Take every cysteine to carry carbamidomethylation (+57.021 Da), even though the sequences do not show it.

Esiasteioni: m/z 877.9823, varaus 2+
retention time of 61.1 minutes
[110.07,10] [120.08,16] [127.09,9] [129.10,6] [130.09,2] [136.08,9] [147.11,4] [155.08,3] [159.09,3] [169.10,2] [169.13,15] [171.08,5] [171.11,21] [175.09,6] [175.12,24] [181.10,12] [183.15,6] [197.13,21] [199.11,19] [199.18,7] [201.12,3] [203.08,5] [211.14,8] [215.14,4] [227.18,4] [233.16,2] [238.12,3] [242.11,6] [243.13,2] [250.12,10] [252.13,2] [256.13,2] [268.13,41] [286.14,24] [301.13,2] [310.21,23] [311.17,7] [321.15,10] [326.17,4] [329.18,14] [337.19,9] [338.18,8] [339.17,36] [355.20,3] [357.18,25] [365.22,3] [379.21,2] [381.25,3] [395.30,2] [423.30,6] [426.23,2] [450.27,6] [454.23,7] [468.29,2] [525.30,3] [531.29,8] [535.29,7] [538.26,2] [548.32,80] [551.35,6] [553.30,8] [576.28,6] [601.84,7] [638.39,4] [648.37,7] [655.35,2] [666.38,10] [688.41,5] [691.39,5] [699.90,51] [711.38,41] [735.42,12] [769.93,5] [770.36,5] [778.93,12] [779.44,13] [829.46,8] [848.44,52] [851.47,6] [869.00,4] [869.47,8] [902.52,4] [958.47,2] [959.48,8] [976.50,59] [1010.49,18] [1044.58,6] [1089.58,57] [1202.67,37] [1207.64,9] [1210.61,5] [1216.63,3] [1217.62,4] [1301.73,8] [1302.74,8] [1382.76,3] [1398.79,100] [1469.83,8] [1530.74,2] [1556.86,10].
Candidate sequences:
#1 PTSAPVLLQHYPLYR 99%
Modifications: none
Elemental formula: C83H127N21O21
Calculated monoisotopic mass: 1753.9515 Da
Precursor error: -0.9 ppm
Intensity explained: 82%
Backbone bonds with an ion: 13 of 14
Protein: Metallophosphoesterase 1 (MPPE1, Q53F39)
Position in protein: 240-254
Precursor neutral mass: 1753.950 Da
Residues the ladder does not order: P12-L13
Ions assigned:
110.07,imm H
136.08,imm Y
169.10,AP internal
169.13,PV-CO internal
171.11,a2
175.12,y1
181.10,b2-H2O
183.15,PL-CO internal
197.13,PV internal
199.11,b2
199.18,LL-CO internal
211.14,PL internal
227.18,LL internal
238.12,SAP-H2O internal
256.13,SAP internal
268.13,b3-H2O
286.14,b3
301.13,HY internal
310.21,PVL internal
321.15,y2-NH3
329.18,a4
338.18,y2
339.17,b4-H2O
355.20,SAPV internal
357.18,b4
379.21,LQH internal
381.25,APVL internal
423.30,PVLL internal
426.23,a5
454.23,b5
525.30,a6
531.29,y4-NH3
535.29,b6-H2O
548.32,y4
551.35,PVLLQ internal
553.30,b6
601.84,y9²⁺
638.39,a7
648.37,b7-H2O
666.38,b7
688.41,PVLLQH internal
699.90,y11²⁺
711.38,y5
735.42,y12²⁺
769.93,y13-H2O²⁺
778.93,y13²⁺
829.46,y14²⁺
848.44,y6
869.47,precursor-NH3²⁺
976.50,y7
1044.58,b10
1089.58,y8
1202.67,y9
1207.64,b11
1301.73,y10
1302.74,y10+i
1398.79,y11
1469.83,y12
1556.86,y13

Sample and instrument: The sample analysed here came from Homo sapiens. Peptide fragmentation: HCD.